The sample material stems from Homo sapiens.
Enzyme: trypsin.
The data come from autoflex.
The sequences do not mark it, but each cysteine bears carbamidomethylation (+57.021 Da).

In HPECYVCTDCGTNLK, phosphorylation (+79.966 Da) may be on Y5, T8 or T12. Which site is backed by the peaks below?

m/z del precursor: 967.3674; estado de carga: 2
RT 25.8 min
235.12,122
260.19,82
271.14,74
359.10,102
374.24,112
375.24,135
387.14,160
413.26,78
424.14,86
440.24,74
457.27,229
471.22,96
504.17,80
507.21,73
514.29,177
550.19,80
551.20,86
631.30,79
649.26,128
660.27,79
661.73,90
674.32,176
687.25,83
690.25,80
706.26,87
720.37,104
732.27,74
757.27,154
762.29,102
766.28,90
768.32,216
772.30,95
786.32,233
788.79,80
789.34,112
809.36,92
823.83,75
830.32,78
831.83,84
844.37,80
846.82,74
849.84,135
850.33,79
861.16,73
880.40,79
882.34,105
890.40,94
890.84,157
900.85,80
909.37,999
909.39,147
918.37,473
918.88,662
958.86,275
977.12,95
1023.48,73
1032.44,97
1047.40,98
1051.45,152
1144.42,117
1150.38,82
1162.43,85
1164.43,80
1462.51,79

Judged by b10++ at 661.73, y6 at 772.30 and b8 at 1047.40, the fit is to T12 and not to T8. y6 at 772.30, b6 at 786.32 and b8 at 1047.40 will fit T12 but will not fit Y5. The site is T12, that is, HPECYVCTDCGT[+79.9663]NLK.

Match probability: 99%
Fragment matches: b2 at 235.12, y2 at 260.19, y3 at 374.24, y4-H3PO4 at 457.27, y5-H3PO4 at 514.29, int PECY at 550.19, int PECYV at 649.26, b10++ at 661.73, y6-H3PO4 at 674.32, b5 at 687.25, b11++ at 690.25, b6-H2O at 768.32, y6 at 772.30, b6 at 786.32, b13-H3PO4++ at 788.79, y7-H3PO4 at 789.34, y14-H3PO4++ at 849.84, y8-H3PO4 at 890.40, precursor-H3PO4++ at 918.37, precursor-H3PO4++ 13C at 918.88, precursor-NH3++ at 958.86, b8 at 1047.40, b9-H2O at 1144.42, b9 at 1162.43, b12-H3PO4 at 1462.51